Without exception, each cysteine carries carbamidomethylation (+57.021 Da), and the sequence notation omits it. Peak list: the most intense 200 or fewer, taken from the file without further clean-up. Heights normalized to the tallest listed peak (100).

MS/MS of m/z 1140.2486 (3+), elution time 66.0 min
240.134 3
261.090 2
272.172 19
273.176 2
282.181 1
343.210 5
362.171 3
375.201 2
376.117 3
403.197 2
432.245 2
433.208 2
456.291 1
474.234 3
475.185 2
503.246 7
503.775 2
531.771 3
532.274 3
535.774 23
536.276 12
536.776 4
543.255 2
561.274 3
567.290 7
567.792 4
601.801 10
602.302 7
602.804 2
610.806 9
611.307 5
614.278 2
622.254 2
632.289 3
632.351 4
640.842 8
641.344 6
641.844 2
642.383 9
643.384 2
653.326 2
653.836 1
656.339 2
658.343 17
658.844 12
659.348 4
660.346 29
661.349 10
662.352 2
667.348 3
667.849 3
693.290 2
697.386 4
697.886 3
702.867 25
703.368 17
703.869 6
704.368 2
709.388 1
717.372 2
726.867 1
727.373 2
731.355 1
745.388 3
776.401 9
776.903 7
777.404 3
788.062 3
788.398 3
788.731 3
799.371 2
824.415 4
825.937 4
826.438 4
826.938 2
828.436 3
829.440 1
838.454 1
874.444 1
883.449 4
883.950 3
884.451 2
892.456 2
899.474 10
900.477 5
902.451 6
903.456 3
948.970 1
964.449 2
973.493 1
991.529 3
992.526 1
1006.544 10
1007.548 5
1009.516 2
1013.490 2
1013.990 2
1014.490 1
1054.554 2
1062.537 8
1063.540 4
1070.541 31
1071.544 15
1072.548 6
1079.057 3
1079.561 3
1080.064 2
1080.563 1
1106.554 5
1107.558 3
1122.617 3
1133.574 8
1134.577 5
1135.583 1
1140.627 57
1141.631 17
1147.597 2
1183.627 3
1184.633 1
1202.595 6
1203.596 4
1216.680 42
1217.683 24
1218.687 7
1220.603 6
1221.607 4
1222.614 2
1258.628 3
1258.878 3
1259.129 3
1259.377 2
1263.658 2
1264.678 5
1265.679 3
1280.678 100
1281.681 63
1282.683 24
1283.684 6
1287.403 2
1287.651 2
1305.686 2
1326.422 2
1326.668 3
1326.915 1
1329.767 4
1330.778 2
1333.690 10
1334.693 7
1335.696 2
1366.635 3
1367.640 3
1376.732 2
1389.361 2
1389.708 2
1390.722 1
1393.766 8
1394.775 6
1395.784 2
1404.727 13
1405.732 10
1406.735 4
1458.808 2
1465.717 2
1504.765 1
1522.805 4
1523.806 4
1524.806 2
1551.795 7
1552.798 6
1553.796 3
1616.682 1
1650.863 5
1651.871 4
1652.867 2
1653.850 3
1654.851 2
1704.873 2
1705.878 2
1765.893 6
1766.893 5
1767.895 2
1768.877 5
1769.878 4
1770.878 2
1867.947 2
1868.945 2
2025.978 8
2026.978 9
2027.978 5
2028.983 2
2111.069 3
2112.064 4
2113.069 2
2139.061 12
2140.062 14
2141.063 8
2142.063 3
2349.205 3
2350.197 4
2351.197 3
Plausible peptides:
* REQFVPAAYASLAFVDMEIPLPAGQNM[Oxidation]LAPR - firm, 99%
Modifications: oxidation on M27 | Explained intensity: 82% | Backbone bonds with an ion: 24 of 30 | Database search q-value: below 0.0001 | Residues whose order the peaks leave open: R1-F4, P6-A7, N26-M27, P30-R31
Ion assignments: 240.134 = int(PAA) | 261.090 = int(ME) | 272.172 = y(2) | 273.176 = y(2) isotope | 282.181 = int(LPA) | 343.210 = y(3) | 362.171 = int(FVD) | 375.201 = int(QFV) | 376.117 = int(DME) | 403.197 = int(PAAY) | 433.208 = int(AFVD) | 456.291 = y(4) | 474.234 = int(PAAYA) | 475.185 = int(VDME) | 503.775 = y(10)-CH4SO++ | 531.771 = b(9)++ | 532.274 = b(9)++ isotope | 535.774 = y(10)++ | 536.276 = y(10)++ isotope | 536.776 = y(10)++ 2nd isotope | 561.274 = b(4) | 567.290 = b(10)++ | 567.792 = b(10)++ isotope | 601.801 = b(11)-H2O++ | 602.302 = b(11)-H2O++ isotope | 602.804 = b(11)-H2O++ 2nd isotope | 610.806 = b(11)++ | 611.307 = b(11)++ isotope | 632.351 = a(5) | 640.842 = y(12)++ | 641.344 = y(12)++ isotope | 641.844 = y(12)++ 2nd isotope | 658.343 = b(12)-H2O++ | 658.844 = b(12)-H2O++ isotope | 659.348 = b(12)-H2O++ 2nd isotope | 660.346 = b(5) | 661.349 = b(5) isotope | 662.352 = b(5) 2nd isotope | 667.348 = b(12)++ | 667.849 = b(12)++ isotope | 697.386 = y(13)++ | 697.886 = y(13)++ isotope | 702.867 = b(13)++ | 703.368 = b(13)++ isotope | 703.869 = b(13)++ 2nd isotope | 704.368 = b(13)++ 3rd isotope | 717.372 = y(6) | 776.401 = b(14)++ | 776.903 = b(14)++ isotope | 777.404 = b(14)++ 2nd isotope | 825.937 = b(15)++ | 826.438 = b(15)++ isotope | 826.938 = b(15)++ 2nd isotope | 828.436 = b(7) | 829.440 = b(7) isotope | 838.454 = y(8)-CH4SO | 874.444 = b(16)-H2O++ | 883.449 = b(16)++ | 883.950 = b(16)++ isotope | 884.451 = b(16)++ 2nd isotope | 899.474 = b(8) | 900.477 = b(8) isotope | 902.451 = y(8) | 903.456 = y(8) isotope | 948.970 = b(17)++ | 973.493 = y(9) | 1006.544 = y(10)-CH4SO | 1007.548 = y(10)-CH4SO isotope | 1013.490 = b(18)++ | 1013.990 = b(18)++ isotope | 1014.490 = b(18)++ 2nd isotope | 1062.537 = b(9) | 1063.540 = b(9) isotope | 1070.541 = y(10) | 1071.544 = y(10) isotope | 1072.548 = y(10) 2nd isotope | 1133.574 = b(10) | 1134.577 = b(10) isotope | 1135.583 = b(10) 2nd isotope | 1183.627 = y(11) | 1184.633 = y(11) isotope | 1202.595 = b(11)-H2O | 1203.596 = b(11)-H2O isotope | 1216.680 = y(12)-CH4SO | 1217.683 = y(12)-CH4SO isotope | 1218.687 = y(12)-CH4SO 2nd isotope | 1220.603 = b(11) | 1221.607 = b(11) isotope | 1222.614 = b(11) 2nd isotope | 1263.658 = y(12)-NH3 | 1280.678 = y(12) | 1281.681 = y(12) isotope | 1282.683 = y(12) 2nd isotope | 1283.684 = y(12) 3rd isotope | 1287.651 = b(24)++ | 1329.767 = y(13)-CH4SO | 1330.778 = y(13)-CH4SO isotope | 1333.690 = b(12) | 1334.693 = b(12) isotope | 1335.696 = b(12) 2nd isotope | 1376.732 = y(13)-NH3 | 1393.766 = y(13) | 1394.775 = y(13) isotope | 1395.784 = y(13) 2nd isotope | 1404.727 = b(13) | 1405.732 = b(13) isotope | 1406.735 = b(13) 2nd isotope | 1458.808 = y(14)-CH4SO | 1522.805 = y(14) | 1523.806 = a(14) | 1524.806 = a(14) isotope | 1551.795 = b(14) | 1552.798 = b(14) isotope | 1553.796 = b(14) 2nd isotope | 1650.863 = b(15) | 1651.871 = b(15) isotope | 1652.867 = b(15) 2nd isotope | 1653.850 = y(15) | 1654.851 = y(15) isotope | 1704.873 = y(16)-CH4SO | 1705.878 = y(16)-CH4SO isotope | 1765.893 = b(16) | 1766.893 = b(16) isotope | 1767.895 = b(16) 2nd isotope | 1768.877 = y(16) | 1769.878 = y(16) isotope | 1770.878 = y(16) 2nd isotope | 1867.947 = y(17) | 1868.945 = y(17) isotope | 2025.978 = b(18) | 2026.978 = b(18) isotope | 2027.978 = b(18) 2nd isotope | 2028.983 = b(18) 3rd isotope | 2111.069 = a(19) | 2112.064 = a(19) isotope | 2113.069 = a(19) 2nd isotope | 2139.061 = b(19) | 2140.062 = b(19) isotope | 2141.063 = b(19) 2nd isotope | 2142.063 = b(19) 3rd isotope | 2349.205 = b(21) | 2350.197 = b(21) isotope | 2351.197 = b(21) 2nd isotope

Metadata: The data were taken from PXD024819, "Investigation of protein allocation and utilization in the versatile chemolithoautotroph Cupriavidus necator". Biological source: Cupriavidus necator H16. Sample conditions: strain: H16 (DSM 428); genome: GCA_000009285.2; material: whole cells; setting: chemostat steady state; medium: minimal medium, ammonium limitation (fructose carbon source); dilution rate: 0.20 per hour. Peptides were produced with trypsin as the protease. Fragmentation by HCD; spectra measured on Q Exactive HF.